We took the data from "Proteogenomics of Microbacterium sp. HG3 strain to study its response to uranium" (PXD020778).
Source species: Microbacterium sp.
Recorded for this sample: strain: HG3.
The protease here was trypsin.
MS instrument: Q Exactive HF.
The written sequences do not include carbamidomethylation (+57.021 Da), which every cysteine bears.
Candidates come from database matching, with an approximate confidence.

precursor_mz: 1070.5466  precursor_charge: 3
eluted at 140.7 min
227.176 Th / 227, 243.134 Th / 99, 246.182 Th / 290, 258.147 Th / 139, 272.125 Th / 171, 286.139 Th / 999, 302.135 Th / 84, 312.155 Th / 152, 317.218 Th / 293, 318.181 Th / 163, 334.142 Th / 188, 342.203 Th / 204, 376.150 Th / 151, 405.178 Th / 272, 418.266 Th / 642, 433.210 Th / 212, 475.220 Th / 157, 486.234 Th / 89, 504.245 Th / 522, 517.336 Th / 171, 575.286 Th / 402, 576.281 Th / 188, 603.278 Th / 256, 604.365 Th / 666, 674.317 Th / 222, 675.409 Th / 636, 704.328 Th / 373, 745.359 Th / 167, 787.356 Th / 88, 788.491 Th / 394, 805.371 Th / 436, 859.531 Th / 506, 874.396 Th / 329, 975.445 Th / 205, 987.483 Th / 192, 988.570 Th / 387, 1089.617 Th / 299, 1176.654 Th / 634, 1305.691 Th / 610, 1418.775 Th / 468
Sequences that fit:
  DAVFAAETPDYVQAAEILESTEALASVTAVK: 99%
Chemical formula: C142H225N33O51
Precursor error: +4.7 ppm
Share of listed intensity explained: 85%
Bonds covered: 19 of 30
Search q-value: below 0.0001
Order taken from the database: D1-V3, P9-I17, V30-K31
Assigned peaks: 227.176 is int IL | 243.134 is int EI | 246.182 is y2+ | 258.147 is a3+ | 272.125 is int AAE | 286.139 is b3+ | 302.135 is int AET | 317.218 is y3+ | 318.181 is int AVF | 376.150 is int PDY | 418.266 is y4+ | 433.210 is b4+ | 475.220 is int PDYV | 486.234 is b5-H2O+ | 504.245 is b5+ | 517.336 is y5+ | 575.286 is b6+ | 603.278 is int PDYVQ | 604.365 is y6+ | 674.317 is int PDYVQA | 675.409 is y7+ | 704.328 is b7+ | 787.356 is b8-H2O+ | 788.491 is y8+ | 805.371 is b8+ | 859.531 is y9+ | 988.570 is y10+ | 1089.617 is y11+ | 1176.654 is y12+ | 1305.691 is y13+ | 1418.775 is y14+